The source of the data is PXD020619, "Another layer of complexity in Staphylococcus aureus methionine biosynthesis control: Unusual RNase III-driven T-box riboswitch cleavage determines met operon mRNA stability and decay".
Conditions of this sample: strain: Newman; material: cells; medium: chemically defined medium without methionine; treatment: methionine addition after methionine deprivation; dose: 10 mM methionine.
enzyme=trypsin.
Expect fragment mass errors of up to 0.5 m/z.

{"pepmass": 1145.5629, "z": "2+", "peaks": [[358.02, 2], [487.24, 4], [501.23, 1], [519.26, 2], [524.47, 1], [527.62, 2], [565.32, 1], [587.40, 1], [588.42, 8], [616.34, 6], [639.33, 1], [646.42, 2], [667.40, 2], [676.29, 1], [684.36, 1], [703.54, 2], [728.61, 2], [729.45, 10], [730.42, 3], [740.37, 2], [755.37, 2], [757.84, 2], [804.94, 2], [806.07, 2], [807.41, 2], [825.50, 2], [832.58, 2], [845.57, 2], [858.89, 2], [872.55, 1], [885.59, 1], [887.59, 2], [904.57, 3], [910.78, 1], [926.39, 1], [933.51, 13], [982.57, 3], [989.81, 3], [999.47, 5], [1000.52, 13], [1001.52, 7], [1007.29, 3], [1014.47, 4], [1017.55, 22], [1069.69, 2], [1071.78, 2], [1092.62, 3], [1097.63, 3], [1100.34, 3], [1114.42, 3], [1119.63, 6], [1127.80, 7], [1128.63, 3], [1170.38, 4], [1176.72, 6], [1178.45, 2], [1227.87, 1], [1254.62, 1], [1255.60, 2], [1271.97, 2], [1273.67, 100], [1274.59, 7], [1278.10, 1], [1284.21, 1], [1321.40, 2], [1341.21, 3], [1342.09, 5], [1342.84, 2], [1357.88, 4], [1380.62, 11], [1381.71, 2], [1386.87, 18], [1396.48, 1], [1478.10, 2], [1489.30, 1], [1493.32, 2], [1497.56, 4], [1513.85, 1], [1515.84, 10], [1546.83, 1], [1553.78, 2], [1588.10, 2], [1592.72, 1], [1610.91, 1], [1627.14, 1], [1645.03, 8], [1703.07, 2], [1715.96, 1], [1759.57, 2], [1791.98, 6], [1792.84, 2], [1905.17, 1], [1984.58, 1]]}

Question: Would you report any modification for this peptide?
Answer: Yes, carbamidomethylation on C1.

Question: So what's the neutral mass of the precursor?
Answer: 2289.111 Da, the result of (m/z minus 1.00728) times 2.

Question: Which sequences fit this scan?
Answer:
#1 C[+57.0215]KPIFEELPGWTEDVTNVR: 99%

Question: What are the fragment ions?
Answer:
- 588.42: y(5)
- 933.51: y(8)
- 1119.63: y(9)
- 1176.72: y(10)
- 1273.67: y(11)
- 1386.87: y(12)
- 1515.84: y(13)
- 1791.98: y(15)
- 904.57: b(7)
- 1017.55: b(8)
- 1357.88: b(11)
- 1255.60: y(11)-18
- 999.47: b(8)-18
- 1000.52: b(8)-17
- 1097.63: b(9)-17
- 1001.52: b(8)-17+i
- 1274.59: y(11)+i
- 1792.84: y(15)+i

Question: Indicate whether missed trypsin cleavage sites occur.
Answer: Missed cleavages: none.

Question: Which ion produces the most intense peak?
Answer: m/z 1273.67 is due to y(11), that is, the last 11 residues (PGWTEDVTNVR), charge 1+.

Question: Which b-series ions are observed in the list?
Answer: b7, b8 and b11.